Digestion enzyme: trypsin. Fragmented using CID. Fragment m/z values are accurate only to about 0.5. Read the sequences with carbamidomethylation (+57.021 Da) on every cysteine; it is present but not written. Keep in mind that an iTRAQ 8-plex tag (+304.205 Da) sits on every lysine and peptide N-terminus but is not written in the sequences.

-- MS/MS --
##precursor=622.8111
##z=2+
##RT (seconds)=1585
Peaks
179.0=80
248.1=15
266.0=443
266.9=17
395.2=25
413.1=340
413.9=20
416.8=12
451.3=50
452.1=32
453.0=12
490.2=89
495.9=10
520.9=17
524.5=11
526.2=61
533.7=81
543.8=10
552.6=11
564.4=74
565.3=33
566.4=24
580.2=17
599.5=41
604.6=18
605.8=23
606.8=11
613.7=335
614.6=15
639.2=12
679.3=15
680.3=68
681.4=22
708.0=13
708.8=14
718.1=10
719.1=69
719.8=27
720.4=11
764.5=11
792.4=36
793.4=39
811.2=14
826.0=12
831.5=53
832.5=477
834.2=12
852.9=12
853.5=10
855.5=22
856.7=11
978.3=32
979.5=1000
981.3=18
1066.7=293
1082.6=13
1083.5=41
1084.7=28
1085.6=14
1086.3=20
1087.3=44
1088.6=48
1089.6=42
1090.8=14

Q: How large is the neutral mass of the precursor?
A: The m/z less the proton mass (1.00728), all multiplied by 2, is 1243.608 Da.

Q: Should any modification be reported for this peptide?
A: No, none to report.

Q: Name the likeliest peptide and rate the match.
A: EGDLLFSC 99%

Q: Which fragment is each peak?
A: b6 = 979.5 | b5 = 832.5 | y2 = 266.0 | y3 = 413.1 | p-H2O^2 = 613.7 | b7 = 1066.7 | y1 = 179.0 | y4 = 526.2 | y7-H2O = 793.4 | y3-H2O = 395.2 | y3 iso1 = 413.9

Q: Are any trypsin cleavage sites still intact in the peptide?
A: No site was missed.

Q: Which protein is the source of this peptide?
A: Eukaryotic translation initiation factor 3 subunit I (TIF34, P40217), residues 21 to 28.